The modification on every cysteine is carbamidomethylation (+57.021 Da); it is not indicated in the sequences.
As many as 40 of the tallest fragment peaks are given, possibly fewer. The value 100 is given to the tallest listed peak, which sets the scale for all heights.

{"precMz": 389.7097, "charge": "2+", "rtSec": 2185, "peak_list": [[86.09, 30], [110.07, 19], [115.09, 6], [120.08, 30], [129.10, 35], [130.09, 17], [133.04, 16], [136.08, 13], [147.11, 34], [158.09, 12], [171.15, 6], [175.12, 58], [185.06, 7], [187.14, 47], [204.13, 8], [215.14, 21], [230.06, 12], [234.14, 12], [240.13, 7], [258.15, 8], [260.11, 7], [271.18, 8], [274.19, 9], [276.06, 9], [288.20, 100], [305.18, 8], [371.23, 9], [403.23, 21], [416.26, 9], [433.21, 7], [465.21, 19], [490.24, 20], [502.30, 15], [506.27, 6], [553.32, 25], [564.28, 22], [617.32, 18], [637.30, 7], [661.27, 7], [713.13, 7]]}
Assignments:
y1 147.11
y2 234.14
y3 305.18
y4 465.21
y5 564.28
b2 215.14
y1-H2O 129.10
y1-NH3 130.09
a2 187.14
imm. C(cam) 133.04
Possible peptides:
1. TLVCASK 0.99
PTMs: only the fixed ones | Calculated monoisotopic mass: 777.4055 Da | Precursor mass error: -0.8 ppm | Explained intensity: 32% | Bond coverage: 5 of 6 | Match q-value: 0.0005 | Observed mass: 777.405 Da

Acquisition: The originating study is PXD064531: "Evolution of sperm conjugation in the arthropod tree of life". Experimental condition: organism: Cuerna striata; material: spermatostyles (pooled from several males); extract: SDS-PAGE gel slice, in-gel tryptic digest; fraction: gel slice 4. Peptides were produced with trypsin as the protease. The experiment used Orbitrap Fusion Lumos as its mass spectrometer.